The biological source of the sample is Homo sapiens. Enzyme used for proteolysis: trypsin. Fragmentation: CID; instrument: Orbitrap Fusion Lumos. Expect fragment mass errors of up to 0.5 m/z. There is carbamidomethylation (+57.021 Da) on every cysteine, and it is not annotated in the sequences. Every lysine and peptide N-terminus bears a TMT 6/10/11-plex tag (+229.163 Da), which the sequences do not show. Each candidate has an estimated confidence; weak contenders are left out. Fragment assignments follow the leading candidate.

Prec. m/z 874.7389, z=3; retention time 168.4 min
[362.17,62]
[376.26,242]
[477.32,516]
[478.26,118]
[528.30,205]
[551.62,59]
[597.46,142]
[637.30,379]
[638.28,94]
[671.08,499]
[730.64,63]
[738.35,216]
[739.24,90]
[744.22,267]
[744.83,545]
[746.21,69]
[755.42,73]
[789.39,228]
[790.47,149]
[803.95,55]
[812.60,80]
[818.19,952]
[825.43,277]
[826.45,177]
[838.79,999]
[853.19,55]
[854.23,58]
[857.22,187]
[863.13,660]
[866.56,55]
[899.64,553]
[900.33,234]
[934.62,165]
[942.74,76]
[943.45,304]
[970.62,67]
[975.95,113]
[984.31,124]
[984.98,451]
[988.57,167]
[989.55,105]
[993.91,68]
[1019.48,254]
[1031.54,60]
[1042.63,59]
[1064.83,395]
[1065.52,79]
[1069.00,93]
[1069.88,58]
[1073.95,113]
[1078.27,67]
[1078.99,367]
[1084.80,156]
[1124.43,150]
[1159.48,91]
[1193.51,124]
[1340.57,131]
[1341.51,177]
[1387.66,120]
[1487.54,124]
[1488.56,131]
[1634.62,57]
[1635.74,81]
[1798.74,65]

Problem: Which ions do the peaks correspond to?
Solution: 376.26 is y_1+ | 477.32 is y_2+ | 637.30 is y_3+ | 738.35 is y_4+ | 825.43 is y_5+ | 988.57 is y_6+ | 934.62 is y_12++ | 755.42 is b_5+ | 1193.51 is b_8+ | 597.46 is b_8++ | 1340.57 is b_9+ | 671.08 is b_9++ | 1487.54 is b_10+ | 744.22 is b_10++ | 1634.62 is b_11+ | 818.19 is b_11++ | 899.64 is b_12++ | 993.91 is b_14++ | 1073.95 is b_15++ | 1124.43 is b_16++ | 970.62 is y_6-H2O+ | 478.26 is y_2+ 13C | 638.28 is y_3+ 13C | 739.24 is y_4+ 13C | 826.45 is y_5+ 13C | 989.55 is y_6+ 13C | 1488.56 is b_10+ 13C

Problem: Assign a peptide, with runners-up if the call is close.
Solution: PNQGEDCYFFFYSTCTK
Estimated confidence: 99%
Could also be: n/a

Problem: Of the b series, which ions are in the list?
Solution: b5, b8, b9, b10, b11, b12, b14, b15 and b16.